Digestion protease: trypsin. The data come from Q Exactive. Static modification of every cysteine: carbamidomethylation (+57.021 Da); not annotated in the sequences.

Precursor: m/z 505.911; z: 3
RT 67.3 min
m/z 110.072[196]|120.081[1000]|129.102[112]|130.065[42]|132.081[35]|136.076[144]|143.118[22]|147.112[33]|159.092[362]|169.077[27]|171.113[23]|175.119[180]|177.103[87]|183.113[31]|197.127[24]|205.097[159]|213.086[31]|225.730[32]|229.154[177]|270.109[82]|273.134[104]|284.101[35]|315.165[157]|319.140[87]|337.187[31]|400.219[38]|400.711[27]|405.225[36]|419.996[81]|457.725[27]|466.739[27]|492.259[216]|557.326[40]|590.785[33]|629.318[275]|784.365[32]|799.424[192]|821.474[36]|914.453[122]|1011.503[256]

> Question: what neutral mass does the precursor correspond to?
1514.711 Da, the result of (m/z minus 1.00728) times 3.

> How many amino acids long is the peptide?
The peptide has 13 residues.

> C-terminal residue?
Arginine (R).

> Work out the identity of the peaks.
- immonium F, 120.081
- immonium W, 159.092
- y(5), 629.318
- y(9), 1011.503
- y(4), 492.259
- immonium H, 110.072
- y(7), 799.424
- y(1), 175.119
- b(2), 205.097
- y(5) 2+, 315.165
- y(8), 914.453
- a(2), 177.103
- b(3), 319.140
- internal PDG, 270.109
- y(7) 2+, 400.219
- y(3), 405.225
- y(10)-NH3 2+, 590.785
- internal PD, 213.086
- y(8) 2+, 457.725
- internal GI, 171.113
- internal GI-CO, 143.118

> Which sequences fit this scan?
FGNWPDGIHSMVR (secure)

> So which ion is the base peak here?
Peak m/z 120.081 -> immonium F: the immonium ion of phenylalanine.